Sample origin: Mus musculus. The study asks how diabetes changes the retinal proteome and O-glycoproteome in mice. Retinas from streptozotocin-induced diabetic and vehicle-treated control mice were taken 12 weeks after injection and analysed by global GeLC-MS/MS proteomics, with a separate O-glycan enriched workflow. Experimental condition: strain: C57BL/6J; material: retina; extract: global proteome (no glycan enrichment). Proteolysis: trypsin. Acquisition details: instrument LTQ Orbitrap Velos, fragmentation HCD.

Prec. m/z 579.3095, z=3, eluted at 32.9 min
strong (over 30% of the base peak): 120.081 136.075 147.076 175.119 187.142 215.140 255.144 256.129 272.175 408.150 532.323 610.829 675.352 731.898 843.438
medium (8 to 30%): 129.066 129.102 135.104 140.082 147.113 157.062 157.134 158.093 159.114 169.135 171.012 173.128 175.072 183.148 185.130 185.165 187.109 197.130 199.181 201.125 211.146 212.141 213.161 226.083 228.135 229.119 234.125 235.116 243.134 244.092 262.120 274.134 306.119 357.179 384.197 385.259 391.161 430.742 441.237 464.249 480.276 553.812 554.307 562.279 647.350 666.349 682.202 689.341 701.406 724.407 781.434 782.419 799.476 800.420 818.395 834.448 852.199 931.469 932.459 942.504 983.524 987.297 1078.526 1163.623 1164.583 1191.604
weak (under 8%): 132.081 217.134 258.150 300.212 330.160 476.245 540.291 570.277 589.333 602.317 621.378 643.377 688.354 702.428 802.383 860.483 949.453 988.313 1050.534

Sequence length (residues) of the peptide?
The peptide has 15 residues.

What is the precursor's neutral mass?
M = (m/z − 1.00728) × 3 = 1734.907 Da.

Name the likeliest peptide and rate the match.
{"SSVLENFVGRDFLPR": "99%"}

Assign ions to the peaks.
175.12: y_1
272.18: y_2
385.26: y_3
532.32: y_4
647.35: y_5
860.48: y_7
430.74: y_7 2+
480.28: y_8 2+
553.81: y_9 2+
610.83: y_10 2+
675.35: y_11 2+
731.90: y_12 2+
781.43: y_13 2+
175.07: b_2
274.13: b_3
158.09: y_1-NH3
255.14: y_2-NH3
258.15: y_4-NH3 2+
843.44: y_7-NH3
942.50: y_8-NH3
602.32: y_10-NH3 2+
666.35: y_11-H2O 2+
157.06: b_2-H2O
256.13: b_3-H2O
147.08: a_2
159.11: internal SV-CO
183.15: internal LP-CO
185.17: internal VL-CO
187.11: internal SV
211.15: internal LP
213.16: internal VL
215.14: internal LE-CO
226.08: internal EN-H2O
234.13: internal NF-CO
243.13: internal LE
244.09: internal EN
262.12: internal NF
357.18: internal LEN
391.16: internal ENF
120.08: immonium F

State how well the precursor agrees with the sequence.
Calculation gives m/z 579.3090, hence an error of +0.8 ppm.